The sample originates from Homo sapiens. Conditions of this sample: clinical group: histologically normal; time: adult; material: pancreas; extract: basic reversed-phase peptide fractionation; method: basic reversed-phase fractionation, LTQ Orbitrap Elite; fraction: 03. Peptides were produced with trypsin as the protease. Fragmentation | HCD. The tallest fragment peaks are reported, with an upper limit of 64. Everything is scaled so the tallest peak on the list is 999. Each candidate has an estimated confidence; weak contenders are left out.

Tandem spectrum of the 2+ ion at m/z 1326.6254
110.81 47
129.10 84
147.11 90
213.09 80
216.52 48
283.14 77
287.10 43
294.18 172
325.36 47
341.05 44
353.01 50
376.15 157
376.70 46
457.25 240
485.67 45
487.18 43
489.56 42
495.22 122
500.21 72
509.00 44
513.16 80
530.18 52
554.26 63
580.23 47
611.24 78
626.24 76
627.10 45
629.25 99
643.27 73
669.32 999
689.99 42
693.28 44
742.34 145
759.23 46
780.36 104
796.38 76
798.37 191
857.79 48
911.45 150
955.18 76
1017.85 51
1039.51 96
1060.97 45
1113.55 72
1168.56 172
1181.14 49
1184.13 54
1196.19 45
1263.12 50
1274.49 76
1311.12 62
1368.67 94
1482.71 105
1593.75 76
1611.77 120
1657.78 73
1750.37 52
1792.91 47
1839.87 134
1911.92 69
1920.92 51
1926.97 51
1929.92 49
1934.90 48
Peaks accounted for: 147.11 [y_1 +K] | 294.18 [y_2 +F] | 457.25 [y_3 +Y] | 669.32 [y_5 +PD] | 798.37 [y_6 +E] | 911.45 [y_7 +L] | 1039.51 [y_8 +Q] | 1168.56 [y_9 +E] | 1368.67 [y_11 +SL] | 1482.71 [y_12 +N] | 1839.87 [y_15 +TQQ] | 643.27 [b_7] | 742.34 [b_8 +V] | 129.10 [y_1-H2O] | 554.26 [y_4-H2O] | 780.36 [y_6-H2O] | 1593.75 [y_13-NH3] | 626.24 [b_7-NH3] | 213.09 [internal-PD] | 287.10 [internal-N(deam)GN] | 376.15 [internal-PDY]
Peptide candidates: {"IEGGN(deam)GNVATQQNSLEQLEPDYFK": "probable", "IEGGNGN(deam)VATQQNSLEQLEPDYFK": "unlikely"}
Same sequence; the site is what is uncertain.
Modified residues: deamidation on N5
Monoisotopic mass: 2651.2351 Da
Precursor mass error: +0.4 ppm
Explained intensity: 57%
Bond coverage: 13 of 23
Organism: Homo sapiens